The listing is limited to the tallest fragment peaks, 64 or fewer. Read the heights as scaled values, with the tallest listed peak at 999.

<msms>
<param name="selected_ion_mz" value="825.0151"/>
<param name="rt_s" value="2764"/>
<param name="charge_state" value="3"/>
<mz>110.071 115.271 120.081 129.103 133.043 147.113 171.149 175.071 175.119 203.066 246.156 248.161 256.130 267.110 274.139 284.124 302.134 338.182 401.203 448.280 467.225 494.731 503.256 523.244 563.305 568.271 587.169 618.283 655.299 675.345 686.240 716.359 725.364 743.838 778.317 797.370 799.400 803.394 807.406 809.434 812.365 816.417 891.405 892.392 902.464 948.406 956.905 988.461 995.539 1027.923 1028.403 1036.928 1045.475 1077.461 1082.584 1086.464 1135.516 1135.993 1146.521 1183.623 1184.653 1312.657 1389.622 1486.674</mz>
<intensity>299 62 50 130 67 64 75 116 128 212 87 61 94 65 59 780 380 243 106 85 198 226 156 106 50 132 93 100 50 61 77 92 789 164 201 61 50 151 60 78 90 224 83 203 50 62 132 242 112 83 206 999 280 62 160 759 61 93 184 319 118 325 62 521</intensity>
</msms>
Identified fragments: 1036.928 (y17++), 284.124 (b3-H2O+), 1086.464 (y18++), 1486.674 (y13+), 302.134 (b3+), 110.071 (H immonium), 1045.475 (y9+), 988.461 (y8+), 494.731 (y8++), 203.066 (b2+), 1028.403 (y17-NH3++), 892.392 (y15++), 778.317 (y6+), 1146.521 (y10+), 743.838 (y13++), 503.256 (y4+), 956.905 (y16++), 175.119 (y1+), 175.071 (a2+), 401.203 (b4+), 523.244 (y9++), 618.283 (y5+), 256.130 (internal TGP), 1135.993 (y19++), 587.169 (internal C(cam)EC(cam)H), 812.365 (y14++), 246.156 (y2+), 891.405 (y7+), 1027.923 (y17-H2O++), 133.043 (C(cam) immonium), 1077.461 (y18-H2O++), 948.406 (y16-NH3++), 1389.622 (y12+), 274.139 (a3+)
Top candidate: DSVVC(cam)EC(cam)HPGWTGPLC(cam)DQEAR (99%)
Formula: C101H153N31O36S3; Calculated monoisotopic mass: 2472.0257 Da; From protein: Slit homolog 3 protein (Slit3, Q9WVB4); Residues: 1349-1369; Taxon: Mus musculus; Order not fixed by the main ion series: D1-S2, G10-W11, Q18-E19

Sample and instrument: Source organism: Mus musculus. The sample: material: primary myoblasts; genotype: floxed control (Tnf flox); time: 2 days differentiation; extract: nuclear protein fraction. Enzymatic digestion was performed using trypsin. MS instrument: Orbitrap Exploris 480 | fragmentation: HCD.